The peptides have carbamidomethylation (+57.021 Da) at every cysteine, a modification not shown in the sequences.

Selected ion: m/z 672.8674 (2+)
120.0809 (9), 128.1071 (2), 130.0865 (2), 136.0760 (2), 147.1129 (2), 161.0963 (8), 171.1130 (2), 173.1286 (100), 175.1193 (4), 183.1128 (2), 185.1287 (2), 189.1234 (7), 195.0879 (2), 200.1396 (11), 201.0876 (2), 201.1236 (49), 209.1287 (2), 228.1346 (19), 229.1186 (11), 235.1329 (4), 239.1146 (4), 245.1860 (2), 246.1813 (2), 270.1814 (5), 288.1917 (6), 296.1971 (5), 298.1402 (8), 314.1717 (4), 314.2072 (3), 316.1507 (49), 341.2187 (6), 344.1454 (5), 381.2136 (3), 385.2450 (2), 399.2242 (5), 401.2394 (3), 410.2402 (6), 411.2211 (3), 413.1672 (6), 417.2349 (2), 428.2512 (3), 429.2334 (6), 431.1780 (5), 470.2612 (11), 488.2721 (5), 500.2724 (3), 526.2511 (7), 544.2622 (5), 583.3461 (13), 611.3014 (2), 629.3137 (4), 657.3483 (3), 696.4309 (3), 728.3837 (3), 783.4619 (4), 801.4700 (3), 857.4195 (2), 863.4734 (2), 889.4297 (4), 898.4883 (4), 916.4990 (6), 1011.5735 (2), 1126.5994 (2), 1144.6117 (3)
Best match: DISIDAEIEIVK
Probability correct: 0.45
Could also be: DIISDAEIEIVK (prob. 0.30)
These differ by one swap of neighbours.
Observed mass: 1343.720 Da
Peak identities under the best match: 316.1507 = b3 | 201.1236 = a2 | 229.1186 = b2 | 298.1402 = b3-18 | 526.2511 = b5-18 | 916.4990 = y8 | 429.2334 = b4 | 544.2622 = b5 | 296.1971 = internal-ISI-18 | 783.4619 = y7-18 | 314.1717 = internal-AEI | 898.4883 = y8-18 | 801.4700 = y7 | 314.2072 = internal-ISI | 401.2394 = y7(2+) | 411.2211 = b4-18 | 147.1129 = y1 | 130.0865 = y1-17 | 1011.5735 = y9-18 | 246.1813 = y2 | 857.4195 = b8

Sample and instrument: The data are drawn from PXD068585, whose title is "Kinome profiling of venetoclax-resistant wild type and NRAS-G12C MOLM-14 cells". Species of origin: Homo sapiens. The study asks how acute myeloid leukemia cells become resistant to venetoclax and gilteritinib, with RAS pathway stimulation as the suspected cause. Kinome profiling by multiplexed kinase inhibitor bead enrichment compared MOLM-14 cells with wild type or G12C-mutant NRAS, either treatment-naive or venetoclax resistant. The sample: strain: MOLM-14; material: cells; genotype: NRAS G12C; extract: multiplexed kinase inhibitor bead enrichment. Enzyme: trypsin. The measurements used Q Exactive HF as the mass spectrometer and HCD for fragmentation.